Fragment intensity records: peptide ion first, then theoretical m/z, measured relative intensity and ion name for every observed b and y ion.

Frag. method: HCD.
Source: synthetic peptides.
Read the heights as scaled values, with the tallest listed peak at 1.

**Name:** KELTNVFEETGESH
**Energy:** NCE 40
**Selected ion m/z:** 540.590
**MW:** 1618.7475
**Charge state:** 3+
mz	I(rel)	ion
156.08	1.00	y1
243.11	0.58	y2
258.14	0.05	b2
265.61	0.02	y5(2+)
371.23	0.09	b3
372.15	0.06	y3
429.17	0.30	y4
472.28	0.05	b4
530.22	0.25	y5
586.32	0.22	b5
659.26	0.11	y6
685.39	0.32	b6
788.31	0.12	y7
832.46	0.04	b7
935.37	0.04	y8
961.50	0.02	b8
END

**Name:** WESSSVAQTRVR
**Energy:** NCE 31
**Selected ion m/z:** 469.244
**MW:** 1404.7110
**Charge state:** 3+
mz	I(rel)	ion
175.12	0.05	y1
316.13	0.05	b2
365.72	0.05	y6(2+)
415.25	0.04	y7(2+)
458.77	0.08	y8(2+)
502.29	0.19	y9(2+)
545.80	1.00	y10(2+)
610.32	0.64	y11(2+)
730.43	0.02	y6
END

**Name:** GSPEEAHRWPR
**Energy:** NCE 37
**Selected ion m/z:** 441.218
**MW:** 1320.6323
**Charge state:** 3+
mz	I(rel)	ion
145.06	0.14	b2
175.12	0.14	y1
272.17	0.12	y2
307.68	0.02	y4(2+)
376.21	0.07	y5(2+)
411.73	0.28	y6(2+)
458.25	0.15	y3
476.25	0.50	y7(2+)
540.77	1.00	y8(2+)
589.30	0.54	y9(2+)
614.35	0.01	y4
END

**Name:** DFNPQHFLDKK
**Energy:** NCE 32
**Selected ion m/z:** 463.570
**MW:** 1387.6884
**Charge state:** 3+
mz	I(rel)	ion
147.11	0.41	y1
263.10	0.37	b2
275.21	0.76	y2
377.15	0.05	b3
390.23	0.09	y3
394.23	0.09	y6(2+)
458.26	0.05	y7(2+)
503.32	0.13	y4
506.78	1.00	y8(2+)
563.80	0.32	y9(2+)
637.34	0.03	y10(2+)
650.39	0.25	y5
787.45	0.49	y6
915.50	0.06	y7
1012.56	0.04	y8
END

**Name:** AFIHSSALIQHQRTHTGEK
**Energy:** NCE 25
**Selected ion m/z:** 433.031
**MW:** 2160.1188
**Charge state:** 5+
mz	I(rel)	ion
147.11	0.19	y1
219.11	0.16	b2
407.87	0.04	y10(3+)
434.22	0.14	y4
445.57	0.19	y11(3+)
478.75	0.24	y8(2+)
483.26	0.22	y12(3+)
506.94	0.11	y13(3+)
535.95	0.19	y14(3+)
547.28	0.72	y9(2+)
556.29	0.04	b5
564.96	0.70	y15(3+)
610.65	0.97	y16(3+)
611.31	1.00	y10(2+)
643.32	0.15	b6
667.85	0.54	y11(2+)
714.36	0.05	b7
724.39	0.22	y12(2+)
759.91	0.38	y13(2+)
803.43	0.07	y14(2+)
846.94	0.19	y15(2+)
END

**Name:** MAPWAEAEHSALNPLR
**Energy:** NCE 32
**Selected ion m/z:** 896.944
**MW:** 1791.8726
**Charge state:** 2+
mz	I(rel)	ion
175.12	0.06	y1
203.08	0.05	b2
300.14	0.05	b3
385.26	0.07	y3
486.22	0.01	b4
499.30	0.07	y4
557.25	0.03	b5
612.38	0.05	y5
618.82	0.03	y11(2+)
654.34	0.13	y12(2+)
683.42	0.08	y6
686.30	0.02	b6
747.38	0.09	y13(2+)
757.33	0.02	b7
770.45	0.18	y7
795.90	1.00	y14(2+)
831.42	0.09	y15(2+)
886.38	0.01	b8
907.51	0.26	y8
1023.44	0.02	b9
1036.55	0.18	y9
1107.59	0.23	y10
1110.47	0.02	b10
1181.50	0.01	b11
1236.63	0.20	y11
1294.59	0.01	b12
1307.67	0.25	y12
1408.63	0.03	b13
1493.75	0.10	y13
1590.80	0.06	y14
END

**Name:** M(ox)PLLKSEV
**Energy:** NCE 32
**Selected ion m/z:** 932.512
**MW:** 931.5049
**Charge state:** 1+
mz	I(rel)	ion
245.10	0.63	b2
334.16	0.03	y3
358.18	1.00	b3
462.26	0.47	y4
471.26	0.57	b4
575.34	0.29	y5
599.36	0.18	b5
686.39	0.17	b6
688.42	0.05	y6
785.48	0.11	y7
815.43	0.17	b7
END

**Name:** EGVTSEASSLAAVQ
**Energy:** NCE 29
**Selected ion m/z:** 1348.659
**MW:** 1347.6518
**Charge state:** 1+
mz	I(rel)	ion
147.08	0.12	y1
187.07	0.04	b2
246.14	0.18	y2
286.14	0.07	b3
317.18	0.10	y3
387.19	0.20	b4
388.22	0.09	y4
474.22	0.21	b5
588.34	0.07	y6
603.26	0.35	b6
674.30	0.80	b7
675.37	0.10	y7
746.40	0.07	y8
761.33	0.49	b8
848.36	0.45	b9
875.45	0.06	y9
961.45	0.48	b10
1032.48	1.00	b11
1103.52	0.95	b12
1202.59	0.27	b13
END

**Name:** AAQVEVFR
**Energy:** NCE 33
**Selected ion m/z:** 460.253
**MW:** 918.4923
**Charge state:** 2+
mz	I(rel)	ion
143.08	0.31	b2
175.12	0.29	y1
271.14	0.21	b3
322.19	0.27	y2
370.21	0.02	b4
421.26	0.30	y3
550.30	0.83	y4
649.37	1.00	y5
777.43	0.41	y6
848.46	0.05	y7
END

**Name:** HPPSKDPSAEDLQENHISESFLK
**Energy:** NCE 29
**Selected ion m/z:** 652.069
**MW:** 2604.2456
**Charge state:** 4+
mz	I(rel)	ion
147.11	0.67	y1
235.12	0.88	b2
260.20	0.21	y2
331.67	0.19	b6(2+)
332.17	0.09	b3
380.19	0.07	b7(2+)
423.71	0.09	b8(2+)
459.23	0.14	b9(2+)
480.76	0.16	y8(2+)
494.30	0.19	y4
537.78	0.19	y9(2+)
549.25	0.12	b15(3+)
581.26	0.07	b11(2+)
587.29	0.07	y15(3+)
594.94	0.14	b16(3+)
602.30	0.12	y10(2+)
632.63	0.09	b17(3+)
637.80	0.19	b12(2+)
648.65	0.35	y17(3+)
662.33	0.47	b6
666.33	0.16	y11(2+)
710.37	0.70	y6
722.88	0.23	y12(2+)
729.69	0.09	y19(3+)
759.38	0.09	b7
766.35	0.09	b14(2+)
780.39	0.33	y13(2+)
791.05	0.56	y21(3+)
823.40	1.00	y22(3+)
844.91	0.30	y14(2+)
880.43	0.51	y15(2+)
923.94	0.33	y16(2+)
972.47	0.47	y17(2+)
1074.56	0.16	y9
1094.03	0.09	y19(2+)
END

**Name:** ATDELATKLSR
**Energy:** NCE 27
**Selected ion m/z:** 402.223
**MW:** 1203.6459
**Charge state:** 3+
mz	I(rel)	ion
173.09	0.14	b2
175.12	0.03	y1
262.15	0.05	y2
302.69	0.03	y5(2+)
338.21	0.09	y6(2+)
375.24	0.11	y3
394.75	0.21	y7(2+)
459.27	0.23	y8(2+)
503.33	0.11	y4
516.79	1.00	y9(2+)
530.25	0.02	b5
567.31	0.60	y10(2+)
604.38	0.27	y5
675.41	0.36	y6
788.50	0.14	y7
917.54	0.04	y8
END

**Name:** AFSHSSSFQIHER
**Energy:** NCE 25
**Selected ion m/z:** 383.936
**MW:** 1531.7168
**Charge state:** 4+
mz	I(rel)	ion
175.12	0.11	y1
219.11	0.13	b2
221.11	0.11	y3(2+)
277.66	0.05	y4(2+)
304.16	0.15	y2
409.87	0.62	y10(3+)
415.22	0.10	y6(2+)
438.88	1.00	y11(3+)
441.22	0.66	y3
458.74	0.11	y7(2+)
487.90	0.64	y12(3+)
502.25	0.21	y8(2+)
545.77	0.50	y9(2+)
554.30	0.47	y4
614.30	0.12	y10(2+)
657.81	0.02	y11(2+)
682.36	0.17	y5
829.43	0.04	y6
916.46	0.04	y7
1003.50	0.03	y8
END